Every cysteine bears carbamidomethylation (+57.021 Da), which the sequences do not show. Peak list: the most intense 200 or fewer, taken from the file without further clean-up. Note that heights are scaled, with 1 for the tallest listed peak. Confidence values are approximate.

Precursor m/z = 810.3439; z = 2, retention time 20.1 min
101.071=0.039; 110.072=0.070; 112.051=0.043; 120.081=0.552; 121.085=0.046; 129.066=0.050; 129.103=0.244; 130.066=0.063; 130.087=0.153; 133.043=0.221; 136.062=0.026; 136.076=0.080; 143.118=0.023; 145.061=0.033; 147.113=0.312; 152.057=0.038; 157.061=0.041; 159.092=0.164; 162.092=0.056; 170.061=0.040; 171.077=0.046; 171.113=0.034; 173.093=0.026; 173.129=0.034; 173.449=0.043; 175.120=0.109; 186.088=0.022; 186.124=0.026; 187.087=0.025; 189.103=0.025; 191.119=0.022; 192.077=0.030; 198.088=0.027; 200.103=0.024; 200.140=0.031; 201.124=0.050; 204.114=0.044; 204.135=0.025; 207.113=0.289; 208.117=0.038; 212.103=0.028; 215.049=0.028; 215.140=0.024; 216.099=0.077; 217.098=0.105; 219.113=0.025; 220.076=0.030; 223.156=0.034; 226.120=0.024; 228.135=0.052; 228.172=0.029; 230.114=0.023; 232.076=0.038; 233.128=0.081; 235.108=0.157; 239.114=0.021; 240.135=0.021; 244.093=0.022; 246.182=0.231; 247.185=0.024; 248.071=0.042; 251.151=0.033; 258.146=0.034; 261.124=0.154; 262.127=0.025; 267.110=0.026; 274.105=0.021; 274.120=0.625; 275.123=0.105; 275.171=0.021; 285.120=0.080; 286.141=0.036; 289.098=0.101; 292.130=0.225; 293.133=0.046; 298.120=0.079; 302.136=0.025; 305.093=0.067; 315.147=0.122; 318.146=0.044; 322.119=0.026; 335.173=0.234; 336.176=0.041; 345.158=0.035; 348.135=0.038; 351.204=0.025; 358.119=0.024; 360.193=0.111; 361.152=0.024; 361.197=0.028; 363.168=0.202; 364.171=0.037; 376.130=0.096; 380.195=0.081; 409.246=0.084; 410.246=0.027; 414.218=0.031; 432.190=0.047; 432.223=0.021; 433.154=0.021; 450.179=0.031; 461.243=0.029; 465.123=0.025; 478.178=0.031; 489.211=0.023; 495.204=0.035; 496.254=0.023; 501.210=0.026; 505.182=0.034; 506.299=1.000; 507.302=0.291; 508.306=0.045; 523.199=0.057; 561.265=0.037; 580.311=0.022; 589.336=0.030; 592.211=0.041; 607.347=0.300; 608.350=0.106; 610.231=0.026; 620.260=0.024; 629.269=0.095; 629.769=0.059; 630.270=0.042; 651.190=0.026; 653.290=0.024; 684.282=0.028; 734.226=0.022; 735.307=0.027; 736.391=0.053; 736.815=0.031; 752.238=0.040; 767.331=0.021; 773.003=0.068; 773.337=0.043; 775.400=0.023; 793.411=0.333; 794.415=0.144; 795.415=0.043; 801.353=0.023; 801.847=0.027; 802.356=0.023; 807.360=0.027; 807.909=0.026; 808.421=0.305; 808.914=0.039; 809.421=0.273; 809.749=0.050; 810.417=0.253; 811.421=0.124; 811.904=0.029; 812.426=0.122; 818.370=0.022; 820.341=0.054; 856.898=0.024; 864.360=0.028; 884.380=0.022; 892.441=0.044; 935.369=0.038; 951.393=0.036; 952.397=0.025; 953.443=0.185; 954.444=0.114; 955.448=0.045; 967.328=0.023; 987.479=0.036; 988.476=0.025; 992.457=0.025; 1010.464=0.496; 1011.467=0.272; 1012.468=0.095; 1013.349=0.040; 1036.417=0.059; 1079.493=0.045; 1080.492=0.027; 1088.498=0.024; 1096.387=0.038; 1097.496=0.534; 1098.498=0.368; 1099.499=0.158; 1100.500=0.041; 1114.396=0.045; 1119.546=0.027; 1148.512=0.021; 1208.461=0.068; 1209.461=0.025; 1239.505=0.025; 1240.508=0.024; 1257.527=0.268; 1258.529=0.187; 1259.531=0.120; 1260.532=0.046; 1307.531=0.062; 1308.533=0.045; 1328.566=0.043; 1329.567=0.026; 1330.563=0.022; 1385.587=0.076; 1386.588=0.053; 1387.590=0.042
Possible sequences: {"FSGACSGCGETPYVK": "near certain, 99%"}
Elemental formula: C68H102N18O24S2 | Precursor mass error: -1.4 ppm | Backbone bonds with an ion: 14 of 14 | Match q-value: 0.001 | Measured neutral mass: 1618.673 Da | Cleavage: one end was not made by the enzyme | Residues the ladder does not order: none
Fragment annotation: int GA-CO at 101.071, imm F at 120.081, imm F isotope at 121.085, int GA at 129.066, y1-H2O at 129.103, y1-NH3 at 130.087, imm C(cam) at 133.043, imm Y at 136.076, int SG at 145.061, y1 at 147.113, int SGA-H2O at 198.088, a2 at 207.113, a2 isotope at 208.117, int SGA at 216.099, b2-H2O at 217.098, int CS-CO at 220.076, y2-H2O at 228.172, int AC at 232.076, int PY-CO at 233.128, b2 at 235.108, y2 at 246.182, y2 isotope at 247.185, int CS at 248.071, int PY at 261.124, int PY isotope at 262.127, b3-H2O at 274.120, b3-H2O isotope at 275.123, int GAC at 289.098, b3 at 292.130, b3 isotope at 293.133, int CSG at 305.093, a4 at 335.173, a4 isotope at 336.176, b4-H2O at 345.158, int PYV at 360.193, int PYV isotope at 361.197, b4 at 363.168, b4 isotope at 364.171, int SGAC at 376.130, y3 at 409.246, y3 isotope at 410.246, int TPYV at 461.243, int CSGC at 465.123, a5 at 495.204, y4 at 506.299, y4 isotope at 507.302, y4 2nd isotope at 508.306, b5 at 523.199, y5-H2O at 589.336, y5 at 607.347, y5 isotope at 608.350, b6 at 610.231, y11-H2O++ at 620.260, y11++ at 629.269, y11++ isotope at 629.769, y11++ 2nd isotope at 630.270, y6 at 736.391, y14++ at 736.815, y7-H2O at 775.400, y7 at 793.411, y7 isotope at 794.415, y7 2nd isotope at 795.415, y8 at 953.443, y8 isotope at 954.444, y8 2nd isotope at 955.448, y9-H2O at 992.457, y9 at 1010.464, y9 isotope at 1011.467, y9 2nd isotope at 1012.468, b10 at 1013.349, y10-H2O at 1079.493, y10-H2O isotope at 1080.492, b11-H2O at 1096.387, y10 at 1097.496, y10 isotope at 1098.498, y10 2nd isotope at 1099.499, y10 3rd isotope at 1100.500, b11 at 1114.396, y11 at 1257.527, y11 isotope at 1258.529, y11 2nd isotope at 1259.531, y11 3rd isotope at 1260.532, y12 at 1328.566, y12 isotope at 1329.567, y12 2nd isotope at 1330.563, y13 at 1385.587, y13 isotope at 1386.588, y13 2nd isotope at 1387.590

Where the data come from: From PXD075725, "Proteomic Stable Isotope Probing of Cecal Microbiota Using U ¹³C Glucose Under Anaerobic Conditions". Digestion of the proteins employed trypsin. Which instrument and fragmentation? Orbitrap Fusion Lumos and HCD.